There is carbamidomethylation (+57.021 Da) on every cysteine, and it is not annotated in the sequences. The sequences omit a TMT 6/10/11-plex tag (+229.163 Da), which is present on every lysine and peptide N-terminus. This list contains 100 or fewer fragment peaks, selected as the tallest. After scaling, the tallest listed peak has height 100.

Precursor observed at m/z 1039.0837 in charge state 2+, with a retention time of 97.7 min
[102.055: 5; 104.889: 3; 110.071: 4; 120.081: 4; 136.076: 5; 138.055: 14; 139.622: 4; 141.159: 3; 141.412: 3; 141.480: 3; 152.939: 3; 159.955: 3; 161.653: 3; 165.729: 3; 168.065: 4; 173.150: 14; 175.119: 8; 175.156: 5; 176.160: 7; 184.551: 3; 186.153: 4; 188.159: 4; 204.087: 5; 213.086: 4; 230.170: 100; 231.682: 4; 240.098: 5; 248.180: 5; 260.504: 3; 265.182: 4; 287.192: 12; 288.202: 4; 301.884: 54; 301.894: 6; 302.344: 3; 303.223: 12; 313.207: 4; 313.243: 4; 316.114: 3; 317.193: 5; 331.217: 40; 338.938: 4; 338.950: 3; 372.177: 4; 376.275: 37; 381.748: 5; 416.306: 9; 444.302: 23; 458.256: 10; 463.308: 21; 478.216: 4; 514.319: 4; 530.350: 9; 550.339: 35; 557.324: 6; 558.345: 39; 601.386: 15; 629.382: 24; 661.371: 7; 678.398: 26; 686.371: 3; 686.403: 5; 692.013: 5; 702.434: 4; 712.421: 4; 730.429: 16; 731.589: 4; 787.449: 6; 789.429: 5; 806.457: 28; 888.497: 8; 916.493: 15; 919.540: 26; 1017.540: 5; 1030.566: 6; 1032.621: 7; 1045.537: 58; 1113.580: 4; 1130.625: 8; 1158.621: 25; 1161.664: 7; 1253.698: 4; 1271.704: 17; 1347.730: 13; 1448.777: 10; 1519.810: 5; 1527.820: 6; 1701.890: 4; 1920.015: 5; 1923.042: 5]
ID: TLNATGEEIIQQSSK - confident
Theoretical neutral mass: 2076.1468 Da
Precursor error: +2.9 ppm
Intensity explained: 70%
Labelled peaks:
* 102.055 = E immonium
* 230.170 = cleaved tag
* 303.223 = a1+
* 316.114 = int GEE
* 331.217 = b1+
* 372.177 = int EEI
* 376.275 = y1+
* 416.306 = a2+
* 444.302 = b2+
* 463.308 = y2+
* 530.350 = a3+
* 550.339 = y3+
* 558.345 = b3+
* 601.386 = a4+
* 629.382 = b4+
* 661.371 = y4-NH3+
* 678.398 = y4+
* 702.434 = a5+
* 712.421 = b5-H2O+
* 730.429 = b5+
* 787.449 = b6+
* 789.429 = y5-NH3+
* 806.457 = y5+
* 888.497 = a7+
* 916.493 = b7+
* 919.540 = y6+
* 1017.540 = a8+
* 1030.566 = p-NH3++
* 1032.621 = y7+
* 1045.537 = b8+
* 1130.625 = a9+
* 1158.621 = b9+
* 1161.664 = y8+
* 1253.698 = b10-H2O+
* 1271.704 = b10+
* 1347.730 = y10+
* 1448.777 = y11+
* 1519.810 = y12+
* 1527.820 = b12+
* 1701.890 = b14+

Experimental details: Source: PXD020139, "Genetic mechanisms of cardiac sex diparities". Organism(s): Mus musculus. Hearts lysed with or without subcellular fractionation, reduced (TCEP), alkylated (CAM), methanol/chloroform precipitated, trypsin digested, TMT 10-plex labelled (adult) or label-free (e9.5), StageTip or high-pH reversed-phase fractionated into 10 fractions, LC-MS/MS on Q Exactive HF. Proteins were subjected to digestion with trypsin. Measured on Q Exactive HF (HCD).